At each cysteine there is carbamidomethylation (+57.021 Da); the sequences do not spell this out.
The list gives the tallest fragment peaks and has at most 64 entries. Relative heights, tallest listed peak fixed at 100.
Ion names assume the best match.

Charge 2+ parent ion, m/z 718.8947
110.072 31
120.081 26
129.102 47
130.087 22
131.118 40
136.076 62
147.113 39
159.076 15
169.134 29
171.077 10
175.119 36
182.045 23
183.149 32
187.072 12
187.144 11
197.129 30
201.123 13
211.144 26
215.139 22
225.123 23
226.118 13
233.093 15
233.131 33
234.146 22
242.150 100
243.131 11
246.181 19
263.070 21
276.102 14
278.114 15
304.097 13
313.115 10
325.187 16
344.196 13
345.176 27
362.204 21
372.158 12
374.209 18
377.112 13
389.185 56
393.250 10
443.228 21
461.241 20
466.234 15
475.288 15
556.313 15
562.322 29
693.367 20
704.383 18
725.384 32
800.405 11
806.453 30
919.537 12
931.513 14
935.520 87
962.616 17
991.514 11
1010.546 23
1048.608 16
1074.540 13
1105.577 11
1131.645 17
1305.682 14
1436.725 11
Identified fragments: [(147.113, "y1"), (234.146, "y2"), (362.204, "y3"), (475.288, "y4"), (562.322, "y5"), (725.384, "y6"), (935.520, "y8"), (1048.608, "y9"), (242.150, "b2"), (389.185, "b3"), (129.102, "y1-H2O"), (130.087, "y1-NH3"), (344.196, "y3-H2O"), (345.176, "y3-NH3"), (1131.645, "y10-CH4SO"), (1305.682, "y11-H2O"), (225.123, "b2-NH3"), (325.187, "b3-CH4SO"), (372.158, "b3-NH3"), (374.209, "int PIY"), (461.241, "int PIYS"), (136.076, "Imm-Y")]
Proposed peptides:
- IQM(ox)LPIYSIQSK 0.50
- IQM(ox)LPLYSIQSK 0.50

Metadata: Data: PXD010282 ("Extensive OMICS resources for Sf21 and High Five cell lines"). The study covers Spodoptera frugiperda and Trichoplusia ni. Experimental condition: strain: Sf21; material: cells; extract: tryptic peptides, high pH reversed-phase prefractionated; method: MaxQuant Andromeda peak list, HCD FTMS. Digestion: trypsin. Multiply charged fragments may be listed at their singly charged m/z, since the data were charge-deconvoluted.